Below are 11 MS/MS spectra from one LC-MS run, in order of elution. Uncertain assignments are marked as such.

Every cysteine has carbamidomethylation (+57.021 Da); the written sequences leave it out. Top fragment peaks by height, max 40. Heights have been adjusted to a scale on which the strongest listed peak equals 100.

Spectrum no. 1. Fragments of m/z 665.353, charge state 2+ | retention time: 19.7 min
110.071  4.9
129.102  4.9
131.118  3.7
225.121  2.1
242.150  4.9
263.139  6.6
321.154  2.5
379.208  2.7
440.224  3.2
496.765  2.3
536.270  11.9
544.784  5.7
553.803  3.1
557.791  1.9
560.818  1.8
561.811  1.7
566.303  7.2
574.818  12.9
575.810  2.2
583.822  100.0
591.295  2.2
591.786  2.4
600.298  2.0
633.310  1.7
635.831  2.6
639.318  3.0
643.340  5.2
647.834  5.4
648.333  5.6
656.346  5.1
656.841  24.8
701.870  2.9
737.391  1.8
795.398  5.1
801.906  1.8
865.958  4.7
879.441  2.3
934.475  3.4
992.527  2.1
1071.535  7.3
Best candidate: LQHRETNLRY
Estimated confidence: very strong
Cleavages seen: 6 of 9; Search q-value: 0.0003
Explained peaks: 795.398 y6, 544.784 y8 2+, 242.150 b2, 379.208 b3, 879.441 b7, 440.224 b7 2+, 992.527 b8, 496.765 b8 2+, 574.818 b9 2+, 321.154 y2-NH3, 934.475 y7-NH3, 1071.535 y8-NH3, 536.270 y8-NH3 2+, 600.298 y9-NH3 2+, 225.121 b2-NH3, 566.303 b9-NH3 2+, 656.346 precursor-H2O 2+, 656.841 precursor-NH3 2+, 110.071 H immonium

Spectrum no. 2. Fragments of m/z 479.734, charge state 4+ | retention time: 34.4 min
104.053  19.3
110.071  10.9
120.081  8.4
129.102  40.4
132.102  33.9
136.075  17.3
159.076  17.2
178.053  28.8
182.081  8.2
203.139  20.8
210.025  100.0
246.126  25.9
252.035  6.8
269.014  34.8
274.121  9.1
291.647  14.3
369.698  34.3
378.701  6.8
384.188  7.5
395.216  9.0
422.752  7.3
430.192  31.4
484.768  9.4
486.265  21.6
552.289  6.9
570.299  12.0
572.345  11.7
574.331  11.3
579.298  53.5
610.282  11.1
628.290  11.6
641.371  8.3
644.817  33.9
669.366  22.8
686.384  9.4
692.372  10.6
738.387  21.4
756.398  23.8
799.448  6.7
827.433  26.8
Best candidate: KADDPTMGEGPDKARSQL
Estimated confidence: strong
Cleavages seen: 6 of 17; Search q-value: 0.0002
Explained peaks: 132.102 y1, 574.331 y5, 486.265 y9 2+, 579.298 y11 2+, 644.817 y12 2+, 430.192 b4, 628.290 b6, 799.448 y7-H2O, 570.299 y11-H2O 2+, 610.282 b6-H2O, 104.053 M immonium

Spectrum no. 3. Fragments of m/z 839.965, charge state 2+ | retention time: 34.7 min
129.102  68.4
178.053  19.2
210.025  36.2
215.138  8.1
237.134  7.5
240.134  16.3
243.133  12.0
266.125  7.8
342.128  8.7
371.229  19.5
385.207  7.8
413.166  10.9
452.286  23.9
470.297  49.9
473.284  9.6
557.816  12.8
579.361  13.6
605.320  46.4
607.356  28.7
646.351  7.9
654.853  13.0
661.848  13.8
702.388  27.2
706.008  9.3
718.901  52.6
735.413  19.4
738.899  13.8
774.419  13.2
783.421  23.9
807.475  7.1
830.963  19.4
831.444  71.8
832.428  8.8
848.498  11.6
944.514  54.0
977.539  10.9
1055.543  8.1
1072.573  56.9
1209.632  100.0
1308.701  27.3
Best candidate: IEKVHQLETQNRAL
Estimated confidence: very strong
Cleavages seen: 11 of 13; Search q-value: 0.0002
Explained peaks: 473.284 y4, 702.388 y6, 944.514 y8, 1072.573 y9, 1209.632 y10, 605.320 y10 2+, 1308.701 y11, 654.853 y11 2+, 718.901 y12 2+, 783.421 y13 2+, 243.133 b2, 371.229 b3, 470.297 b4, 607.356 b5, 735.413 b6, 848.498 b7, 977.539 b8, 738.899 b12 2+, 774.419 b13 2+, 1055.543 y9-NH3, 452.286 b4-H2O, 215.138 a2, 579.361 a5, 830.963 precursor-H2O 2+, 237.134 int VH, 266.125 int HQ

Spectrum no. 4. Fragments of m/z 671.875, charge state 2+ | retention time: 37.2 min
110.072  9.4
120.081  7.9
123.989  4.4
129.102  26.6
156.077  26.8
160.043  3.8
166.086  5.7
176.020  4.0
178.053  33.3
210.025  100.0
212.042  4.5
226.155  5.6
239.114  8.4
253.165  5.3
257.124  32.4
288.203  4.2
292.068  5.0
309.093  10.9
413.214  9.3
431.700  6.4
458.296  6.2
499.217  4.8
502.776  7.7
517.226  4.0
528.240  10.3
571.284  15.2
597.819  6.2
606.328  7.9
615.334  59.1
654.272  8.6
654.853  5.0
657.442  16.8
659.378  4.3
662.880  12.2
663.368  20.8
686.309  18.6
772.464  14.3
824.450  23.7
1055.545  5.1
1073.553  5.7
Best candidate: LRDADDLQKRL
Estimated confidence: very strong
Cleavages seen: 6 of 10; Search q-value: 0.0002
Explained peaks: 288.203 y2, 657.442 y5, 772.464 y6, 1073.553 y9, 615.334 y10 2+, 571.284 b5, 686.309 b6, 1055.545 b9, 606.328 b10 2+, 253.165 b2-NH3, 597.819 b10-NH3 2+, 663.368 precursor-NH3 2+

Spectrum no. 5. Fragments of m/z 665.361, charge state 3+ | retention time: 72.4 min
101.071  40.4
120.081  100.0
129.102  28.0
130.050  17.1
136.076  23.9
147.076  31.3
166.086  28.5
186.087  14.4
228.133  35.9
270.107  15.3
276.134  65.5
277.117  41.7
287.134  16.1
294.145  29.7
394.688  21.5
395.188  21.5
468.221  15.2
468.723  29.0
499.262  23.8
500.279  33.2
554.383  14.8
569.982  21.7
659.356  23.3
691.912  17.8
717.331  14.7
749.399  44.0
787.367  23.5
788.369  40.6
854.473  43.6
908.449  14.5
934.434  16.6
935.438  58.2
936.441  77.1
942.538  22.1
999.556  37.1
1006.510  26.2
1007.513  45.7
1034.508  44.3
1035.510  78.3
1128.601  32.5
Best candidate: QGTPLAQAVEGPSENVRKL
Estimated confidence: strong
Cleavages seen: 6 of 18; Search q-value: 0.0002
Explained peaks: 942.538 y8, 999.556 y9, 500.279 y9 2+, 1128.601 y10, 749.399 y14 2+, 854.473 y16 2+, 569.982 y16 3+, 186.087 b2, 287.134 b3, 270.107 b3-NH3, 1035.510 b11-NH3, 101.071 a1, 659.356 precursor-H2O 3+, 499.262 int ENVR

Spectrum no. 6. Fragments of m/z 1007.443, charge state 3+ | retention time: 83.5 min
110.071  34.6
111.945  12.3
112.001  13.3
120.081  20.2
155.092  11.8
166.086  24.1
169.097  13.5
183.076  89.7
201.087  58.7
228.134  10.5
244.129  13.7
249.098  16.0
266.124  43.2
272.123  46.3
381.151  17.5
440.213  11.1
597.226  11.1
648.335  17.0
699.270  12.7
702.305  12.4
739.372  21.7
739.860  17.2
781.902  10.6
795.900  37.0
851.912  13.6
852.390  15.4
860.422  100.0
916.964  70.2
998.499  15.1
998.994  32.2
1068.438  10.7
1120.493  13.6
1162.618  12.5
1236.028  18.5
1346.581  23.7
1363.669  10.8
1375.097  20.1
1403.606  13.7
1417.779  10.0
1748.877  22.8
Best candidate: (ac)-SAAPAYSEDKGGSAGPGEPEYGHDPASGGIF
Estimated confidence: weak
Explained peaks: 166.086 y1, 648.335 y7, 1120.493 y11, 1375.097 y28 2+, 201.087 b2, 272.123 b3, 440.213 b5, 183.076 b2-H2O, 244.129 a3, 228.134 int GGI, 699.270 int PEYGHD, 110.071 H immonium, 120.081 F immonium
Looks chimeric with: HQDSEAAINRQINLELY (2+, m/z 1007.50): 266.124 b2, 381.151 b3, 597.226 b5, 1162.618 y9, 1363.669 b12, 1417.779 y12, 1748.877 y15

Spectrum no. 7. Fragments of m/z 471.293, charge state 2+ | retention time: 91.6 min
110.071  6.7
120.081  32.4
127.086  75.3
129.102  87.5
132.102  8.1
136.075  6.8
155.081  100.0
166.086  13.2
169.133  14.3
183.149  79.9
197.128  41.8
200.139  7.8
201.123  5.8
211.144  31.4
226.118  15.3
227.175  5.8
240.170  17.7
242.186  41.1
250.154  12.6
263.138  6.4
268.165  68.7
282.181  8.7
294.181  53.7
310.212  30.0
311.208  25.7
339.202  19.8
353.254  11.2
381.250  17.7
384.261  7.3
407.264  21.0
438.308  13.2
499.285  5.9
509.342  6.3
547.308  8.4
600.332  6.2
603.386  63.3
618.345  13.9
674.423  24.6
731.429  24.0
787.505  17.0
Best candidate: GPLAPVIKF
Estimated confidence: very strong
Cleavages seen: 6 of 8; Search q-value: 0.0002
Explained peaks: 166.086 y1, 294.181 y2, 407.264 y3, 603.386 y5, 674.423 y6, 787.505 y7, 155.081 b2, 268.165 b3, 339.202 b4, 250.154 b3-H2O, 127.086 a2, 240.170 a3, 311.208 a4, 169.133 int PV-CO, 183.149 int PL-CO, 197.128 int PV, 211.144 int PL, 242.186 int IK, 282.181 int PLA, 310.212 int PVI, 381.250 int LAPV, 438.308 int PVIK, 120.081 F immonium

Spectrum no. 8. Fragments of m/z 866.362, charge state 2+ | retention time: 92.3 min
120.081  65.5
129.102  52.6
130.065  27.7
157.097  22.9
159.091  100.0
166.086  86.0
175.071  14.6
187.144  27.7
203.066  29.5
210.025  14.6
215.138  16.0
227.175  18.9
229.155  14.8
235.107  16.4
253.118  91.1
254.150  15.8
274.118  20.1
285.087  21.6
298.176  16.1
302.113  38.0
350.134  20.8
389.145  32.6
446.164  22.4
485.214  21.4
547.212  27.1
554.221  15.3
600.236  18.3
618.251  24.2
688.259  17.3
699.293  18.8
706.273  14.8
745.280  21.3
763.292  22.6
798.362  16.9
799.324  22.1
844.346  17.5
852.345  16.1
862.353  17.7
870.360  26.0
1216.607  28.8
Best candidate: GVTDDGM(ox)AVATGSWDSF
Estimated confidence: strong
Cleavages seen: 7 of 16; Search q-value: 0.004
Explained peaks: 166.086 y1, 253.118 y2, 554.221 y4, 799.324 y7, 870.360 y8, 157.097 b2, 763.292 b8, 862.353 b9, 235.107 y2-H2O, 350.134 y3-H2O, 852.345 y8-H2O, 699.293 b8-CH4SO, 745.280 b8-H2O, 798.362 b9-CH4SO, 844.346 b9-H2O, 129.102 a2, 175.071 int DS-CO, 203.066 int DS, 274.118 int SW, 302.113 int WD, 389.145 int SWD, 446.164 int GSWD, 120.081 F immonium, 159.091 W immonium

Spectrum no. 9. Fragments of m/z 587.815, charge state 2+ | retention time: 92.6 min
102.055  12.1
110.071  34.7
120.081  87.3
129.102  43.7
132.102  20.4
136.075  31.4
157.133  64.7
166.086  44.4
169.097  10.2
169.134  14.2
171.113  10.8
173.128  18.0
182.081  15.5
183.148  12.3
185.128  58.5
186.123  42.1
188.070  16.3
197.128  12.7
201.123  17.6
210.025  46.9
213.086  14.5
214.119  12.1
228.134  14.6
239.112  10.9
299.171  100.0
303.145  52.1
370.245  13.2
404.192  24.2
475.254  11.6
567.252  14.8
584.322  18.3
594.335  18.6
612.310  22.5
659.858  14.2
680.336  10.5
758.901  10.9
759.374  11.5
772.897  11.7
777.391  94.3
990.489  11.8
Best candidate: ALNVPLYTHF
Estimated confidence: very strong
Cleavages seen: 8 of 9; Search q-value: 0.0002
Explained peaks: 166.086 y1, 303.145 y2, 404.192 y3, 567.252 y4, 680.336 y5, 777.391 y6, 185.128 b2, 299.171 b3, 759.374 y6-H2O, 157.133 a2, 169.134 int VP-CO, 186.123 int NV-CO, 197.128 int VP, 214.119 int NV, 228.134 int LN, 239.112 int TH, 475.254 int PLYT, 612.310 int PLYTH, 110.071 H immonium, 120.081 F immonium, 136.075 Y immonium

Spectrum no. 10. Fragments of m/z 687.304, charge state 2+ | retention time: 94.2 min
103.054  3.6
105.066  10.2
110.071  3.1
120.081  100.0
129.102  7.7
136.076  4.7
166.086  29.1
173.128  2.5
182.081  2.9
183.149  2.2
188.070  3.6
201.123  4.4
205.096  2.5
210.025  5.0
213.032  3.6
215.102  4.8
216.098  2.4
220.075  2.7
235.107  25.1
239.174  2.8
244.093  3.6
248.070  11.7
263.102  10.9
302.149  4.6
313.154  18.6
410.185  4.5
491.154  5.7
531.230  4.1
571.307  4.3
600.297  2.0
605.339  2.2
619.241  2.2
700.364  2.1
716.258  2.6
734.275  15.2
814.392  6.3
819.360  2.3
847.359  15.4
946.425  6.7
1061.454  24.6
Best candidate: SCNEKDIVDFF
Estimated confidence: very strong
Cleavages seen: 7 of 10; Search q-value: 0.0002
Explained peaks: 166.086 y1, 313.154 y2, 248.070 b2, 491.154 b4, 734.275 b6, 847.359 b7, 946.425 b8, 1061.454 b9, 531.230 b9 2+, 716.258 b6-H2O, 220.075 a2, 819.360 a7, 215.102 int VD, 216.098 int NE-CO, 235.107 int DF-CO, 244.093 int NE, 263.102 int DF, 120.081 F immonium

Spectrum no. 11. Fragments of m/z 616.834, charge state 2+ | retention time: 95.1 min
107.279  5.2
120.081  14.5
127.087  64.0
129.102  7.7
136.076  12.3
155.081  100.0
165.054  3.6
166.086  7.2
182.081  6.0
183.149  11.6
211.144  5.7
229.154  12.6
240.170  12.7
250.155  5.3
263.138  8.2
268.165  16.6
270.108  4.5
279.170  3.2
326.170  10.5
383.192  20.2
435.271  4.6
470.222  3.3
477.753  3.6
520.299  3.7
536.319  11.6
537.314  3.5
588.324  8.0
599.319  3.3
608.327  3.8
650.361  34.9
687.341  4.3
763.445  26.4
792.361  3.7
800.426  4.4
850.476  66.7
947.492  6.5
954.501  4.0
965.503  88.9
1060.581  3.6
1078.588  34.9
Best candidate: GPLDSLNTRLF
Estimated confidence: very strong
Cleavages seen: 10 of 10; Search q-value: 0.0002
Explained peaks: 166.086 y1, 279.170 y2, 435.271 y3, 536.319 y4, 650.361 y5, 763.445 y6, 850.476 y7, 965.503 y8, 1078.588 y9, 588.324 y10 2+, 155.081 b2, 268.165 b3, 383.192 b4, 470.222 b5, 954.501 b9, 477.753 b9 2+, 947.492 y8-H2O, 1060.581 y9-H2O, 250.155 b3-H2O, 127.087 a2, 240.170 a3, 183.149 int PL-CO, 211.144 int PL, 326.170 int PLD, 120.081 F immonium

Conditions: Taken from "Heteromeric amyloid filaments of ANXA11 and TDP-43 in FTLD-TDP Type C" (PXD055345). Source species: Homo sapiens. Sample conditions: material: prefrontal cortex, sarkosyl-insoluble filament extract; clinical group: FTLD-TDP type C; extract: sarkosyl-insoluble, chymotrypsin digest; fraction: 2. Enzyme: chymotrypsin. Mass spectrometer Q Exactive Plus, fragmentation HCD.